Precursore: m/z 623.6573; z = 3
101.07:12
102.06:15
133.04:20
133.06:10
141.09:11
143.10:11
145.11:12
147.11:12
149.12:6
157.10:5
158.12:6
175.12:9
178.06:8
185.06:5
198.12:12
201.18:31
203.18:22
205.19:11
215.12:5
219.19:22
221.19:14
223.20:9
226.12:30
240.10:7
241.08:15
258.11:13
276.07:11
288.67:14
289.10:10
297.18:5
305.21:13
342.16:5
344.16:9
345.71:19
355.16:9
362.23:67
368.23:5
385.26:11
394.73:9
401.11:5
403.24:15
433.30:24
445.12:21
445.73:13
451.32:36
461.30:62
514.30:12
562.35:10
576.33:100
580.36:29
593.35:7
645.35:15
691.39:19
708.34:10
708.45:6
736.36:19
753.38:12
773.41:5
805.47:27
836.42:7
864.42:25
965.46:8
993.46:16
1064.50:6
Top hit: [+304.2054]-GVDC[+57.0215]QEAPQEK[+304.2054] (99%)
Formula: C64[13C]14H129N21[15N]2O27S | Error: -3.1 ppm | Bond coverage: 9 of 10 | Protein: Transcriptional regulator ATRX (Atrx, A0A8I6GFB1) | Location: 594-604
Peak assignments: 101.07 Q immonium, 102.06 E immonium, 133.04 C(cam) immonium, 198.12 int. PQ-CO, 226.12 int. PQ, 240.10 int. QE-H2O, 258.11 int. QE, 276.07 int. DC[+57.0215], 289.10 int. C[+57.0215]Q, 305.21 intact tag, 345.71 y3-H2O++, 355.16 int. PQE, 362.23 b1+, 394.73 y4-NH3++, 403.24 y4++, 433.30 a2+, 451.32 y1+, 461.30 b2+, 562.35 y2-H2O+, 576.33 b3+, 580.36 y2+, 691.39 y3-NH3+, 736.36 b4+, 805.47 y4+, 836.42 a5+, 864.42 b5+, 965.46 a6+, 993.46 b6+, 1064.50 b7+

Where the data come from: Sample from Rattus rattus. Sample conditions: material: INS-1E insulinoma cells; strain: INS-1E. The peptides come from proteins digested with trypsin. Instrument and fragmentation method: LTQ Orbitrap Velos, HCD.